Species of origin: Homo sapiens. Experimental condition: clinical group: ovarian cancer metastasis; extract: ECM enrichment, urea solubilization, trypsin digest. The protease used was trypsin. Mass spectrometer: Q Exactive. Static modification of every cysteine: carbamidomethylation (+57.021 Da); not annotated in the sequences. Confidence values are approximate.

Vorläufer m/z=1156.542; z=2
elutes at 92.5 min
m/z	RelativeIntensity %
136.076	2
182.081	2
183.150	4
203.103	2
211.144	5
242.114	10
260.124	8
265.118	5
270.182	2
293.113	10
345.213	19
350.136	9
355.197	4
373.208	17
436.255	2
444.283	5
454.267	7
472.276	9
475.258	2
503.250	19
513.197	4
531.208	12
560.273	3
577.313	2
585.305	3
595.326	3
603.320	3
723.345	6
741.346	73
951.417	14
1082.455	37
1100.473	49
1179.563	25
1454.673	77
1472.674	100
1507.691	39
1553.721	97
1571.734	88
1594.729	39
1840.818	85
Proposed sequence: TTGIVMDSGDGVTHTVPIYEGY, probability 99%
Monoisotopic mass: 2311.0678 Da
Matched intensity: 79%
Termini: one end was not made by the enzyme
Stretches of unproven order: G9-V12, T13-T15, P17-I18, Y19-G21
Peaks accounted for:
  1472.67 b15
  1553.72 b16-H2O
  1571.73 b16
  1840.82 y17
  741.35 y6
  1594.73 y15
  1507.69 y14
  1179.56 y10
  503.25 int(PIYE)
  345.21 a4
  373.21 b4
  531.21 y4
  242.11 b3-H2O
  293.11 int(YE)
  472.28 b5
  350.14 y3-H2O
  260.12 b3
  454.27 b5-H2O
  265.12 int(YE-CO)
  211.14 int(PI)
  444.28 a5
  355.20 b4-H2O
  183.15 int(PI-CO)
  513.20 y4-H2O
  585.31 b6-H2O
  603.32 b6
  560.27 int(PIYEG)
  203.10 b2
  182.08 y1
  136.08 imm(Y)
  270.18 int(GIV)